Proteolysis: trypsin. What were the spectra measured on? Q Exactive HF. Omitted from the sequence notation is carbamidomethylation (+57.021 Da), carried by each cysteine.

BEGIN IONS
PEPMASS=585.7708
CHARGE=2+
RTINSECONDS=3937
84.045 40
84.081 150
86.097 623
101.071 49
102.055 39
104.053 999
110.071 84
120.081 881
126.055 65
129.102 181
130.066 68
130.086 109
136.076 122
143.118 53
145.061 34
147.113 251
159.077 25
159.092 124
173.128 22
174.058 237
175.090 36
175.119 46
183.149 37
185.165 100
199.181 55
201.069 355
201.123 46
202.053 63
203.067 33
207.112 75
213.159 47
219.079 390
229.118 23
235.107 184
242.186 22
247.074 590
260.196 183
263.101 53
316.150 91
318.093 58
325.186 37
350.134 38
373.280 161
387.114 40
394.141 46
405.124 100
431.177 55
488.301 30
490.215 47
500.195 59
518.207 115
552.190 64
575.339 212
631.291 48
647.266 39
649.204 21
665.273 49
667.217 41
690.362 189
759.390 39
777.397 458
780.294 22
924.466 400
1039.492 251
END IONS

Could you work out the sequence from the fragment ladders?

A neutral mass of 1169.527 Da follows from the precursor at m/z 585.7708 with charge 2+.

y ladder, read from the C-terminal end, beginning with water plus a proton (19.018):
y1 147.113: +128.095 = K
y2 260.196: +113.083 = L/I
y3 373.280: +113.084 = L/I
y5 575.339: +202.059 = a gap, perhaps A + M, or D + S
y6 690.362: +115.023 = D
y7 777.397: +87.035 = S
y8 924.466: +147.069 = F
y9 1039.492: +115.026 = D
Taking the last y ion from MH+ leaves 131.04 = M

The b series goes from the N-terminus, and its starting value is a proton (1.007):
b2 247.074: +246.067 = a gap, perhaps D + M
b3 394.141: +147.067 = F

These singly charged ions give only part of the sequence: MDFSD<gap 202.059>LLK. Mass does not tell L from I, so L stands for either.

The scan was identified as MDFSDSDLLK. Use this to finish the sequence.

- SD: calculated 202.059, observed 202.059
The peptide's calculated mass is 1169.527 Da.

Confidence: firm
Fragment ions:
147.113 y1+
260.196 y2+
373.280 y3+
575.339 y5+
690.362 y6+
777.397 y7+
924.466 y8+
1039.492 y9+
247.074 b2+
394.141 b3+
129.102 y1-H2O+
130.086 y1-NH3+
242.186 y2-H2O+
759.390 y7-H2O+
219.079 a2+
201.123 internal DL-CO
203.067 internal SD
207.112 internal FS-CO
229.118 internal DL
235.107 internal FS
263.101 internal DF
316.150 internal SDL
318.093 internal DSD
350.134 internal DFS
405.124 internal SDSD
431.177 internal DSDL
84.081 imm(K-NH3)
86.097 imm(L/I)
104.053 imm(M)
120.081 imm(F)